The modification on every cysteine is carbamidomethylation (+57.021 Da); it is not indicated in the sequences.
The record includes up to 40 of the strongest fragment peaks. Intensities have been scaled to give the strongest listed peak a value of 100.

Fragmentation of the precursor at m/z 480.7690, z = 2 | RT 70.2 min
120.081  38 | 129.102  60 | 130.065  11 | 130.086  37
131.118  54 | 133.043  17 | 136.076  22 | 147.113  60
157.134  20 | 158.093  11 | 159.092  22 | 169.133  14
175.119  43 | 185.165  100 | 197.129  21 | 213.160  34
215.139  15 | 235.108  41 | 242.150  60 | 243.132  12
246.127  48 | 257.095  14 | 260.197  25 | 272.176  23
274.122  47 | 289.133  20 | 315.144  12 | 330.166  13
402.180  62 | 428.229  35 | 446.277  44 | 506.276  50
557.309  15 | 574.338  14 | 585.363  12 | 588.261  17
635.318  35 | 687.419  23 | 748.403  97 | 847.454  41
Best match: ICLQWLK, 99%
PTMs: only the fixed ones | Formula: C45H73N11O10S | Explained intensity: 42% | Bonds covered: 6 of 6 | Precursor neutral mass: 959.523 Da | Residues the ladder does not order: none
Explained peaks:
120.081  38 ? | 129.102  60 y1-H2O | 130.065  11 ? | 130.086  37 y1-NH3
131.118  54 ? | 133.043  17 imm. C(cam) | 136.076  22 ? | 147.113  60 y1
157.134  20 ? | 158.093  11 ? | 159.092  22 imm. W | 169.133  14 ?
175.119  43 ? | 185.165  100 ? | 197.129  21 ? | 213.160  34 ?
215.139  15 ? | 235.108  41 ? | 242.150  60 ? | 243.132  12 ?
246.127  48 a2 | 257.095  14 ? | 260.197  25 y2 | 272.176  23 ?
274.122  47 b2 | 289.133  20 ? | 315.144  12 ? | 330.166  13 ?
402.180  62 int. CLQ | 428.229  35 int. LQW | 446.277  44 y3 | 506.276  50 ?
557.309  15 y4-NH3 | 574.338  14 y4 | 585.363  12 ? | 588.261  17 int. CLQW
635.318  35 ? | 687.419  23 y5 | 748.403  97 ? | 847.454  41 y6

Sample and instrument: Protein digestion was performed with trypsin. Spectra were acquired by HCD fragmentation; the instrument was Q Exactive.